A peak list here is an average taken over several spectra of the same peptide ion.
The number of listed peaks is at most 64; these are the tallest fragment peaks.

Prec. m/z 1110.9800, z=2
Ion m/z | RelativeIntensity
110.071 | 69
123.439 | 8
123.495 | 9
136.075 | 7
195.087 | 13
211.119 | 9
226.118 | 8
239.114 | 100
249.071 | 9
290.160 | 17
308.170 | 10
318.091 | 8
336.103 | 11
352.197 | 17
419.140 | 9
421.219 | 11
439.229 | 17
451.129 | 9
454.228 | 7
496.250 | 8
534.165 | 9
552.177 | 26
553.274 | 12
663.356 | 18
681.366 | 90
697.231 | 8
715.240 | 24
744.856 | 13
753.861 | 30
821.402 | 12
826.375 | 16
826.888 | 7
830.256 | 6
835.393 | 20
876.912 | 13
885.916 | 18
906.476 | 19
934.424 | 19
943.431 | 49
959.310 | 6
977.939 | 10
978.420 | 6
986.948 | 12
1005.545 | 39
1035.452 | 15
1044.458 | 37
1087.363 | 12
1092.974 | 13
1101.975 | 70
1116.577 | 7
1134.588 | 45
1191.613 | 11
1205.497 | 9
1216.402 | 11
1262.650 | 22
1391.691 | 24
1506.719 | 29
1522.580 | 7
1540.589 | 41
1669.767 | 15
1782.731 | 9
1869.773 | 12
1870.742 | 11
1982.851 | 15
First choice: HTLSGGKPQVEGAEDYTDSDD (0.99)
Modified residues: none | Chemical formula: C91H137N25O40 | Monoisotopic mass: 2219.9455 Da | Share of listed intensity explained: 89% | Order not shown by the fragments: H1-T2, P8-Q9
Explained peaks:
110.071 imm H
136.075 imm Y
211.119 a2
226.118 internal PQ
239.114 b2
249.071 y2
318.091 y3-H2O
336.103 y3
352.197 b3
419.140 internal TDSD
421.219 b4-H2O
439.229 b4
451.129 y4
454.228 internal PQVE
496.250 b5
534.165 y5-H2O
552.177 y5
553.274 b6
663.356 b7-H2O
681.366 b7
697.231 y6-H2O
715.240 y6
744.856 b15-H2O++
753.861 b15++
835.393 b16++
876.912 b17-H2O++
885.916 b17++
906.476 b9
934.424 b18-H2O++
943.431 b18++
959.310 y8
977.939 b19-H2O++
986.948 b19++
1005.545 b10
1035.452 b20-H2O++
1044.458 b20++
1087.363 y10
1101.975 precursor-H2O++
1116.577 b11-H2O
1134.588 b11
1191.613 b12
1216.402 y11
1262.650 b13
1391.691 b14
1506.719 b15
1522.580 y14-H2O
1540.589 y14
1669.767 b16
1782.731 y17
1869.773 y18
1982.851 y19

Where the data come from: This sample is of Escherichia coli origin. For these spectra the fragmentation method was HCD.